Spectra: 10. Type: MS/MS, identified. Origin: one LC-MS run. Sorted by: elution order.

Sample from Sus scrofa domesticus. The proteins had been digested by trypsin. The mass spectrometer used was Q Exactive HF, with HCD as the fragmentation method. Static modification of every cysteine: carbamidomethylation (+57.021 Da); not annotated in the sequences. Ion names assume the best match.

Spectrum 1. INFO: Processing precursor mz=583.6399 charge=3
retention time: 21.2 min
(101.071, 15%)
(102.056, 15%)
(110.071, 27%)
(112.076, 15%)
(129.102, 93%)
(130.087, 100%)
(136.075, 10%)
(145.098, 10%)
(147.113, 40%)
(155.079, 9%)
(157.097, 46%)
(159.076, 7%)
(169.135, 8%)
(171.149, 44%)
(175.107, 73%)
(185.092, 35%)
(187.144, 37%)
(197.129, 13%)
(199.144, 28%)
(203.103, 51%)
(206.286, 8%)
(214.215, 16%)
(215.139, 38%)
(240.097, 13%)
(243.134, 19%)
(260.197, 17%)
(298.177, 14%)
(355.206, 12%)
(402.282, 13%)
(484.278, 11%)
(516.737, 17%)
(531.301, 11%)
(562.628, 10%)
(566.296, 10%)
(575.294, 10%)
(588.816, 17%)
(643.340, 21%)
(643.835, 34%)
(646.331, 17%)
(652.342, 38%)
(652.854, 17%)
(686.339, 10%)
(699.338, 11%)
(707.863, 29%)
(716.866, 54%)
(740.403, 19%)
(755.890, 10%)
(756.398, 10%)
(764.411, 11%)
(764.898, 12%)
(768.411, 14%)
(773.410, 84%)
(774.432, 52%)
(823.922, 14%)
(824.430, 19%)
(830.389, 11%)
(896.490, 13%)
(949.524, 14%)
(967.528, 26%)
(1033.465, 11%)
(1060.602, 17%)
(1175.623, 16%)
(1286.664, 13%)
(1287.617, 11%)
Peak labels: 147.11 y(1) +K, 260.20 y(2) +L, 646.33 y(5) +EEQ, 774.43 y(6) +K, 1060.60 y(9) +SAK, 1175.62 y(10) +D, 652.34 y(11)^2+ +Q, 716.87 y(12)^2+ +E, 773.41 y(13)^2+ +L, 823.92 y(14)^2+ +T, 203.10 b(2) +TT, 129.10 y(1)-H2O, 130.09 y(1)-NH3, 1286.66 y(11)-NH3, 643.34 y(11)-H2O^2+, 643.84 y(11)-NH3^2+, 707.86 y(12)-H2O^2+, 764.41 y(13)-H2O^2+, 764.90 y(13)-NH3^2+, 185.09 b(2)-H2O, 298.18 b(3)-H2O, 175.11 a(2), 159.08 internal SA, 187.14 internal TL-CO, 197.13 internal TL-H2O, 215.14 internal TL, 243.13 internal LE, 101.07 imm. Q, 102.06 imm. E, 824.43 y(14)^2+ 13C
Suggested sequence: TTLEQDSAKKEEQLK via the M+1 peak (confident, 99%)
Explained intensity: 66%

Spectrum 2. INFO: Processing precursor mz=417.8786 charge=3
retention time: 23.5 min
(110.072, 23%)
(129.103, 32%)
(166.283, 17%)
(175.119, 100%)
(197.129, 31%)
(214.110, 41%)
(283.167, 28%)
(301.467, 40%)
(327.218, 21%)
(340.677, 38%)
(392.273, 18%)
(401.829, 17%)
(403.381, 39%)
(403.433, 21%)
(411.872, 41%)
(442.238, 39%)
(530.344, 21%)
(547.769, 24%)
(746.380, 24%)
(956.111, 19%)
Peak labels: 175.12 y(1) +R, 283.17 y(4)^2+ +RFS, 340.68 y(5)^2+ +D, 547.77 y(9)^2+, 327.22 b(3) +RGL, 442.24 b(4) +D, 411.87 precursor-NH3^3+
Suggested sequence: RGLDEDRFSR via the M+1 peak (confident, 99%)
Explained intensity: 46%
From protein: Eukaryotic translation initiation factor 3 subunit A (EIF3A, A0A0B8S089)
Taxon: Sus scrofa

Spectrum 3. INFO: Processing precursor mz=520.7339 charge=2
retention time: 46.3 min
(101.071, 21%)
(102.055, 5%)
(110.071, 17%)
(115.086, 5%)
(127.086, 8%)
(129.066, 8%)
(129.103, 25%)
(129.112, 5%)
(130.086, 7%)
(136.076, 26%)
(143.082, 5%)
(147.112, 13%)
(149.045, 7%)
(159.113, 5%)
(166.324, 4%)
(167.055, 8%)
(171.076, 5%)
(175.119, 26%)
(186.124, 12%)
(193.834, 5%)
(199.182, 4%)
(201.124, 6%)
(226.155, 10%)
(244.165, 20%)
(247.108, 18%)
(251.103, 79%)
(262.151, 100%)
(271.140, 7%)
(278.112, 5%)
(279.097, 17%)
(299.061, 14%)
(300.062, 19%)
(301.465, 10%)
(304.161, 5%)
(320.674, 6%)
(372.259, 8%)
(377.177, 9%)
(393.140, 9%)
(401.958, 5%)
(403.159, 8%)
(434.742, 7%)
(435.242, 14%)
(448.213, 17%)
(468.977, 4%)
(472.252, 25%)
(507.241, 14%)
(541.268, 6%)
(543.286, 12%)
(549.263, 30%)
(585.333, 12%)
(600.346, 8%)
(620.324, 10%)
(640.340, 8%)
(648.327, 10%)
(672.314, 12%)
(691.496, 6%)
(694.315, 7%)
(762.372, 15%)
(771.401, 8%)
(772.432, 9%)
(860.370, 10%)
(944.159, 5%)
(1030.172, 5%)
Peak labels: 175.12 y(1) +R, 262.15 y(2) +S, 377.18 y(3) +N[+0.9840], 448.21 y(4) +A, 549.26 y(5) +T, 648.33 y(6) +V, 762.37 y(7) +N, 279.10 b(2) +DY, 393.14 b(3) +N, 251.10 a(2), 201.12 internal VT, 278.11 internal YN, 129.11 imm. R, 136.08 imm. Y
Suggested sequence: DYNVTAN[+0.9840]SR (confident, 99%)
Mass error: -3.7 ppm
Explained intensity: 43%

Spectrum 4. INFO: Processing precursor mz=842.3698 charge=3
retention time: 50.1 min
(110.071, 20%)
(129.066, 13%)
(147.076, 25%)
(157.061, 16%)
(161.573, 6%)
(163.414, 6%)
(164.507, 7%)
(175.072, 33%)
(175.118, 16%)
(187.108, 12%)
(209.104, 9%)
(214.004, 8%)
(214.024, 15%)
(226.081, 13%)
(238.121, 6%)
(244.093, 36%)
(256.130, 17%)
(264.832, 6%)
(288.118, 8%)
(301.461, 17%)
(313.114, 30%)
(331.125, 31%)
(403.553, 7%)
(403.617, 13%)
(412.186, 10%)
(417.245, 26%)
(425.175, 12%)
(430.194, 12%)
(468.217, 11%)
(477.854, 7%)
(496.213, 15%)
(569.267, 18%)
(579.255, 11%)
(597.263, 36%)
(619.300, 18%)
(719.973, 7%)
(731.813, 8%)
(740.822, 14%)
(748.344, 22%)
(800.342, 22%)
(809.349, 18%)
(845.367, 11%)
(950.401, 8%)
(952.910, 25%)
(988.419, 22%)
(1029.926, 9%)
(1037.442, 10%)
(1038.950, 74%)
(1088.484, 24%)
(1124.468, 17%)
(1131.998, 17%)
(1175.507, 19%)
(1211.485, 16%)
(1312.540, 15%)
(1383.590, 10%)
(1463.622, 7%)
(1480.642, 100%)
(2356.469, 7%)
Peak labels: 175.12 y(1) +R, 417.25 y(3) +LE, 619.30 y(5) +SD, 748.34 y(6) +E, 950.40 y(8) +SD, 1037.44 y(9) +S, 1124.47 y(10) +S, 1211.49 y(11) +S, 1312.54 y(12) +T, 1383.59 y(13) +A, 1480.64 y(14) +P, 740.82 y(14)^2+, 809.35 y(15)^2+ +H, 952.91 y(18)^2+ +SEA, 988.42 y(19)^2+ +A, 1038.95 y(20)^2+ +T, 1088.48 y(21)^2+ +V, 1132.00 y(22)^2+ +S, 175.07 b(2) +SS, 1175.51 b(24)^2+, 845.37 y(7)-H2O, 1463.62 y(14)-NH3, 731.81 y(14)-H2O^2+, 800.34 y(15)-H2O^2+, 1029.93 y(20)-H2O^2+, 157.06 b(2)-H2O, 244.09 b(3)-H2O, 331.13 b(4)-H2O, 430.19 b(5)-H2O, 147.08 a(2), 187.11 internal SV, 209.10 internal AH, 288.12 internal ASE, 425.18 internal SEAH, 110.07 imm. H
Suggested sequence: SSSSVTASEAHPATSSSSDESDLER via the M+1 peak (confident, 99%)
Explained intensity: 72%

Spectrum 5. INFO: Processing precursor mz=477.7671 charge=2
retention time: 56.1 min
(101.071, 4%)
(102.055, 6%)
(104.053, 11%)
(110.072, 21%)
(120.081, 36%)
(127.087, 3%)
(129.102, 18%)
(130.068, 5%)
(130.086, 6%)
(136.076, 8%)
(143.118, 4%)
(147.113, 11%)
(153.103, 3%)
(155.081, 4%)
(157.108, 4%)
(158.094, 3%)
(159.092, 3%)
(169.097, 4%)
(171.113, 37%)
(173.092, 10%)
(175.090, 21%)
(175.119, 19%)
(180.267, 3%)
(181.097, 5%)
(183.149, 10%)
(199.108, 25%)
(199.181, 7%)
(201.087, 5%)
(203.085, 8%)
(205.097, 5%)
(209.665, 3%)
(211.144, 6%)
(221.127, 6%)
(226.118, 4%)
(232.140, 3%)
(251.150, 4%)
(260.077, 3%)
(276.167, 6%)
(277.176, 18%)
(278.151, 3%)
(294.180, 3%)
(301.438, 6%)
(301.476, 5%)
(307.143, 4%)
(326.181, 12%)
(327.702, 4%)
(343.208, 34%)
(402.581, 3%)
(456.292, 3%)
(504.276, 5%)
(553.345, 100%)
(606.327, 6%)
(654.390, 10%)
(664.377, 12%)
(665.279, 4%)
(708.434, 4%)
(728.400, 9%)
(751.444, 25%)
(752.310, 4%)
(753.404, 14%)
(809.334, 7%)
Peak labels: 175.12 y(1) +R, 343.21 y(3) +PA, 456.29 y(4) +I, 553.35 y(5) +P, 277.18 y(5)^2+, 654.39 y(6) +T, 327.70 y(6)^2+, 751.44 y(7) +P, 203.09 b(2) +MA, 157.11 y(1)-H2O, 158.09 y(1)-NH3, 326.18 y(3)-NH3, 175.09 a(2), 169.10 internal AP, 171.11 internal PT-CO, 181.10 internal PT-H2O, 183.15 internal PI-CO, 199.11 internal PT, 211.14 internal PI, 104.05 imm. M
Suggested sequence: MAPTPIPAR via the M+1 peak (confident, 99%)
Explained intensity: 56%

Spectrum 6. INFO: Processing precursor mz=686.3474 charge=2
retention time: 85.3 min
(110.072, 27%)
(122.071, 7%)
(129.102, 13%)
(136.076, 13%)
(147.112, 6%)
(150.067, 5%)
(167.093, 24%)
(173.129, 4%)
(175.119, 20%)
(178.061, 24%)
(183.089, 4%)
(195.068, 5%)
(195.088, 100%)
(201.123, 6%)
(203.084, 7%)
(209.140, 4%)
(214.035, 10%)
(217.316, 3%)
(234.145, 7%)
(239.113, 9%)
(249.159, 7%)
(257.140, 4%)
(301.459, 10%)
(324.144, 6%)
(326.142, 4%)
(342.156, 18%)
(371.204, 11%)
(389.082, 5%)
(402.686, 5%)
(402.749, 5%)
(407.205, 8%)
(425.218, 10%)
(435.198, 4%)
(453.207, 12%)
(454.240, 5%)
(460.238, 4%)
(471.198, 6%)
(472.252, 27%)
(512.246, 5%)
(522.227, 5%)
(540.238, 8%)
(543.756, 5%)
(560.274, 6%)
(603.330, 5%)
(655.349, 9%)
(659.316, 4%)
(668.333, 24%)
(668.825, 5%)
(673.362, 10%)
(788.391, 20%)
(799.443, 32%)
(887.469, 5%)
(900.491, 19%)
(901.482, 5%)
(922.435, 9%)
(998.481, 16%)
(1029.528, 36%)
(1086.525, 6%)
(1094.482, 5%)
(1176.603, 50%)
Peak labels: 175.12 y(1) +R, 603.33 y(4) +WIE, 799.44 y(6) +PV, 900.49 y(7) +T, 1029.53 y(8) +E, 1176.60 y(9) +F, 195.09 b(2) +GH, 342.16 b(3) +F, 471.20 b(4) +E, 324.14 b(3)-H2O, 326.14 b(6)-H2O^2+, 167.09 a(2), 110.07 imm. H
Suggested sequence: GHFETPVWIER via the M+1 peak (confident, 99%)
Explained intensity: 47%

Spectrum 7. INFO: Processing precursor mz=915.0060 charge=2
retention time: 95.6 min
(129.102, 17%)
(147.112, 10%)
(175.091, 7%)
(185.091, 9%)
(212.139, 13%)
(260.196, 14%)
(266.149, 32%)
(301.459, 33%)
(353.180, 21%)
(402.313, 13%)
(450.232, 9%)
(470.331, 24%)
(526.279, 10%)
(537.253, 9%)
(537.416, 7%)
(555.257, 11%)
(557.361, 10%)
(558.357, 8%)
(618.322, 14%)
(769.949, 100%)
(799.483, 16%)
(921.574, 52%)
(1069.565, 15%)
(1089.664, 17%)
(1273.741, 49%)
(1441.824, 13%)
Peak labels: 147.11 y(1) +K, 260.20 y(2) +I, 470.33 y(4) +PI, 557.36 y(5) +S, 921.57 y(9), 1089.66 y(11) +PA, 1273.74 y(13) +PS, 1441.82 y(15) +PA, 769.95 y(16)^2+ +P, 555.26 b(6), 129.10 y(1)-H2O, 537.25 b(6)-H2O, 175.09 a(2), 185.09 internal SP, 266.15 internal PPA, 353.18 internal ASPP, 450.23 internal PPAPS
Suggested sequence: MASPPAPSPAPPAVSPIIK via the M+1 peak (confident, 99%)
Explained intensity: 76%

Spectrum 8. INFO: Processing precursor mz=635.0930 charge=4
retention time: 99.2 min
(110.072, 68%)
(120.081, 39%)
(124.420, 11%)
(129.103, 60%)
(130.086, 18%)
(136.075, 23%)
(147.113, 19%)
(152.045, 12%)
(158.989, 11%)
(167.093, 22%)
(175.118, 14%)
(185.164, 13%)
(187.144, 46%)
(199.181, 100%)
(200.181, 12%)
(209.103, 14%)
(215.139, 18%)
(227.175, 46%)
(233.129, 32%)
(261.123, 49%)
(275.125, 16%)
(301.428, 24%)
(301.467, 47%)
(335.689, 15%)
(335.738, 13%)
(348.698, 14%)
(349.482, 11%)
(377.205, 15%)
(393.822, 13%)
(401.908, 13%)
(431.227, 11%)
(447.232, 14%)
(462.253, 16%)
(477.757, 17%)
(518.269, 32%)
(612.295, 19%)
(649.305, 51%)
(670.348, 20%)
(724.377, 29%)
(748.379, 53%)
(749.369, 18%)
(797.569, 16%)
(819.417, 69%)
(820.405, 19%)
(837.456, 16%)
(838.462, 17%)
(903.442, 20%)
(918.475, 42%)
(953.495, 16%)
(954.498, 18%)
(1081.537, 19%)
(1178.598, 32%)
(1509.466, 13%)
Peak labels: 175.12 y(1) +R, 447.23 y(4) +NSA, 518.27 y(5) +A, 649.31 y(6) +M, 748.38 y(7) +V, 819.42 y(8) +A, 918.48 y(9) +V, 1081.54 y(10) +Y, 1178.60 y(11) +P, 954.50 y(17)^2+, 227.18 b(2) +LL, 199.18 a(2), 187.14 internal LT-CO, 215.14 internal LT, 233.13 internal PY-CO, 261.12 internal PY, 275.13 internal HH, 431.23 internal PYVA, 110.07 imm. H, 120.08 imm. F, 136.08 imm. Y
Suggested sequence: LLTPGFHHDVLKPYVAVMANSAR via the M+1 peak (confident, 99%)
Explained intensity: 57%

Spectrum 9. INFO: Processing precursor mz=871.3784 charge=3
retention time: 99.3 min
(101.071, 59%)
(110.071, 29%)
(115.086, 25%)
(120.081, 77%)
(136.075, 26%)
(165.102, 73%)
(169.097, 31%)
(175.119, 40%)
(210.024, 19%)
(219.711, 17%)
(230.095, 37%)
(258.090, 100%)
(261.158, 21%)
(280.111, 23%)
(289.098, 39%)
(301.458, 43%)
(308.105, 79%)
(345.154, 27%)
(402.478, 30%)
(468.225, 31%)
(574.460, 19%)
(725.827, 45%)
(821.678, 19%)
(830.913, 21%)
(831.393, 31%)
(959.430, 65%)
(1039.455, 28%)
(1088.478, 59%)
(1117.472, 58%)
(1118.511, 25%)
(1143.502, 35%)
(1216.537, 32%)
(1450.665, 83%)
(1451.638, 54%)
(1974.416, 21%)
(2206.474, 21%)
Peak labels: 175.12 y(1) +R, 1117.47 y(9), 1216.54 y(10) +V, 1450.67 y(12) +PH, 725.83 y(12)^2+, 959.43 y(16)^2+, 1039.46 y(17)^2+ +C, 308.11 b(2) +FC, 1143.50 y(19)-NH3^2+, 280.11 a(2), 230.10 internal PC-CO, 258.09 internal PC, 289.10 internal CQ, 468.23 internal PCPL, 101.07 imm. Q, 110.07 imm. H, 120.08 imm. F, 136.08 imm. Y
Suggested sequence: FCQPCPCPLPHVANFAESCYR via the M+2 peak (fairly confident, 90%)
Explained intensity: 61%

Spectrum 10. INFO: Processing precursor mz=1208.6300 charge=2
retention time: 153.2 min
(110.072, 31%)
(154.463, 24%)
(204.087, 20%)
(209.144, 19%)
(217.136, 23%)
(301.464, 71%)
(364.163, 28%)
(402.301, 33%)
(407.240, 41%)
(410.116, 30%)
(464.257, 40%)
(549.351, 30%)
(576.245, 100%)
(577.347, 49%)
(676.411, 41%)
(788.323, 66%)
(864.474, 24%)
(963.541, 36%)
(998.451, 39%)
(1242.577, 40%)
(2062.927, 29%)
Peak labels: 364.16 y(3) +GCK, 576.25 y(5) +PD, 788.32 y(7) +PD, 998.45 y(9) +PI, 1242.58 y(11) +PF, 407.24 b(4), 464.26 b(5) +G, 577.35 b(6) +I, 676.41 b(7) +V, 864.47 b(9) +MG, 963.54 b(10) +V, 549.35 a(6), 110.07 imm. H
Suggested sequence: AVVHGIVMGVPIPFPIPDPDGCK via the M+1 peak (confident, 99%)
Explained intensity: 69%